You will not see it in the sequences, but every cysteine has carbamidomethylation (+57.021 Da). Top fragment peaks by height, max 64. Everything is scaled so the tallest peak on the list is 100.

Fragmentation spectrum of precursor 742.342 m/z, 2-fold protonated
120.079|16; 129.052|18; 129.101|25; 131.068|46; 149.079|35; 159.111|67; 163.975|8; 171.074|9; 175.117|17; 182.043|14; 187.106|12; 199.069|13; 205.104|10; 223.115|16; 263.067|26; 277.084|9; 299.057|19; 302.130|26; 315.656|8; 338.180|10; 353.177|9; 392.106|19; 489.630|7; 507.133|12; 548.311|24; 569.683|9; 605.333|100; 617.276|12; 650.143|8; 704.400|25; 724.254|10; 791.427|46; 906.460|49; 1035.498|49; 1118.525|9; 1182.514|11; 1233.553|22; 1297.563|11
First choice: SVDM(ox)EDSVGPLYR, probability 99%
Molecular formula: C62H98N16O24S
Theoretical neutral mass: 1482.6661 Da
Intensity explained: 64%
Bonds covered: 10 of 12
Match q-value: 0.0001
Order not fixed by the main ion series: S1-V2, P10-L11
Fragment assignments: [(159.11, "a2"), (175.12, "y1"), (187.11, "b2"), (263.07, "internal DM(ox)"), (277.08, "internal M(ox)E"), (302.13, "b3"), (338.18, "y2"), (392.11, "internal DM(ox)E"), (507.13, "internal DM(ox)ED"), (548.31, "y4"), (605.33, "y5"), (704.40, "y6"), (791.43, "y7"), (906.46, "y8"), (1035.50, "y9"), (1182.51, "y10"), (1233.55, "y11-CH4SO"), (1297.56, "y11")]

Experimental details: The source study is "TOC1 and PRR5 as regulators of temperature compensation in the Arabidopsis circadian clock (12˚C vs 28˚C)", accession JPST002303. The analysed material came from Arabidopsis thaliana. Proteins were subjected to digestion with trypsin. MS instrument: Orbitrap Exploris 480 | fragmentation: HCD.